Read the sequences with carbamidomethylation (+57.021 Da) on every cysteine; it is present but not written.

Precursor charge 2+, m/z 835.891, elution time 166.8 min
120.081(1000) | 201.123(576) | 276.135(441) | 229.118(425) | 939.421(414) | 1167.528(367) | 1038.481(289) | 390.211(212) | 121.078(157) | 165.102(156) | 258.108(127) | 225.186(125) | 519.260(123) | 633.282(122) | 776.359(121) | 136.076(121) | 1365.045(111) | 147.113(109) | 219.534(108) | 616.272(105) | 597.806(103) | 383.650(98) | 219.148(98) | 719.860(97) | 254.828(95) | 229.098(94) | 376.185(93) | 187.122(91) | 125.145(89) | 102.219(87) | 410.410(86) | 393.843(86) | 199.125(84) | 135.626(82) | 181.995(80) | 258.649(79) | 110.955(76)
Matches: {"DIFQEVYEQEGWK": "99%"}
Modified residues: none; Matched intensity: 69%; Species: Physcomitrium patens; Neutral mass: 1669.767 Da; Order not shown by the fragments: D1-I2, E8-Q9, G11-W12
Annotation:
120.081(1000) immonium F | 201.123(576) a2 | 276.135(441) int FQ | 229.118(425) b2 | 939.421(414) y7 | 1167.528(367) y9 | 1038.481(289) y8 | 390.211(212) y3 | 121.078(157) n/a | 165.102(156) n/a | 258.108(127) int QE | 225.186(125) n/a | 519.260(123) y4 | 633.282(122) b5 | 776.359(121) y6 | 136.076(121) immonium Y | 1365.045(111) n/a | 147.113(109) y1 | 219.534(108) n/a | 616.272(105) b5-17 | 597.806(103) n/a | 383.650(98) n/a | 219.148(98) n/a | 719.860(97) n/a | 254.828(95) n/a | 229.098(94) n/a | 376.185(93) b3 | 187.122(91) n/a | 125.145(89) n/a | 102.219(87) n/a | 410.410(86) n/a | 393.843(86) n/a | 199.125(84) n/a | 135.626(82) n/a | 181.995(80) n/a | 258.649(79) n/a | 110.955(76) n/a

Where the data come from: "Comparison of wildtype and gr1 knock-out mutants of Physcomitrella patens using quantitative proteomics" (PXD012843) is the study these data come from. Derived from Physcomitrium patens. Experimental condition: material: protonema; treatment: high light; time: 1 h; mixed genotypes: wild type background (plastid roGFP2 sensor line) and gr1 knockout. Peptides were produced with trypsin as the protease. Which instrument and fragmentation? Q Exactive and HCD.